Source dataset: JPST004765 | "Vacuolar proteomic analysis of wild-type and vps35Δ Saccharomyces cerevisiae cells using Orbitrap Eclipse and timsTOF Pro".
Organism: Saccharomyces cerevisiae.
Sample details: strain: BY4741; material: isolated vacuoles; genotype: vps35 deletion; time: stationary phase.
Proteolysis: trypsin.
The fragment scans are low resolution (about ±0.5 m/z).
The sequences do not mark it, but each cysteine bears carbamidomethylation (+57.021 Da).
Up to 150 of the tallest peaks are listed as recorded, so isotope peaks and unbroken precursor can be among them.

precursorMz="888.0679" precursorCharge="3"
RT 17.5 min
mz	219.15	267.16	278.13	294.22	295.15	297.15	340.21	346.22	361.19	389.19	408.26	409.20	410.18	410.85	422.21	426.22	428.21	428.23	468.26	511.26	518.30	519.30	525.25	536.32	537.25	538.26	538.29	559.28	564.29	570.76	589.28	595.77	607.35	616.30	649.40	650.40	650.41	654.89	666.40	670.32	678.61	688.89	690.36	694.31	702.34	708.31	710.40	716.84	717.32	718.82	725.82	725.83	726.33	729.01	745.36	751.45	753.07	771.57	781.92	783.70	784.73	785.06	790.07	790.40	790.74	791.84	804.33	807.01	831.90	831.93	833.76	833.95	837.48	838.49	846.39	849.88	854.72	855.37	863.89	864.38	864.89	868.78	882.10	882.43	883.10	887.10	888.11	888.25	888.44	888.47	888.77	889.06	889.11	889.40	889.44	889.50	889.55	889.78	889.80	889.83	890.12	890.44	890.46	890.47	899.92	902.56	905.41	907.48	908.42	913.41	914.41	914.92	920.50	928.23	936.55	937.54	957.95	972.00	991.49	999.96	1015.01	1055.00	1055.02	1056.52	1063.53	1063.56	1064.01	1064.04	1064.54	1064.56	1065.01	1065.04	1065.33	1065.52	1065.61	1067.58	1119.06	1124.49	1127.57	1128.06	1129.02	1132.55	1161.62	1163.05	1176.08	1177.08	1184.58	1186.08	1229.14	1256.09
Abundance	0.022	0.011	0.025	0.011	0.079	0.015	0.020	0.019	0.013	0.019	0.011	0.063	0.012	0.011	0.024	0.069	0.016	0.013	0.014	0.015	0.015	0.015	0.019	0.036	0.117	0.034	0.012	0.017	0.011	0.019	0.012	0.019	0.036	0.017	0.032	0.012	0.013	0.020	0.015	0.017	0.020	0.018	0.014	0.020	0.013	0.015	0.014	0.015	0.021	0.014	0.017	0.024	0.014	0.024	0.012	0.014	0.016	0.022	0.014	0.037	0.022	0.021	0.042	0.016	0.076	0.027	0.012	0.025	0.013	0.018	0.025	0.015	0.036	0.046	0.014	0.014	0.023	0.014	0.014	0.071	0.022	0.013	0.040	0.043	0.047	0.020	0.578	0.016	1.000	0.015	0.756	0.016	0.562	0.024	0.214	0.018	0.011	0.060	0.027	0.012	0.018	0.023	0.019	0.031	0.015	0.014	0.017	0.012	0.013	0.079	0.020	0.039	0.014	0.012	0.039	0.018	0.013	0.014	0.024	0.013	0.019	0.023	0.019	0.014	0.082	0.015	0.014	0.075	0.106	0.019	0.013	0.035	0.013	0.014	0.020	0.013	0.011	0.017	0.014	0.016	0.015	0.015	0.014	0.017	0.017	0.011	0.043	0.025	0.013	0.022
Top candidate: YMNQPSENHEGYFEVSTIQNFK [99%]
Mods: none; Calculated mass: 2661.1806 Da; Backbone bonds with an ion: 12 of 21; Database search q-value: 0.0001; Source protein: Dipeptidyl aminopeptidase A (STE13, P33894); Protein positions: 826-847; Precursor neutral mass: 2661.182 Da; Order not fixed by the main ion series: Y1-M2, S6-Y12, S16-T17, F21-K22
Interpreted peaks:
ion	m/z
b4+	537.25
y18++	1063.53
b2+	295.15
b15++	913.41
b3+	409.20
precursor-H2O+++	882.43
y20++	1184.58
y8+	936.55
y4+	536.32
y7+	837.48
b4+ isotope	538.26
y5+	649.40
b12++	725.83
y9+	1065.61
y17++	1015.01
y8+ isotope	937.54
y19++	1127.57
b14++	863.89
b3+ isotope	410.18
y5+ isotope	650.40
a2+	267.16
y3+	408.26
y2+	294.22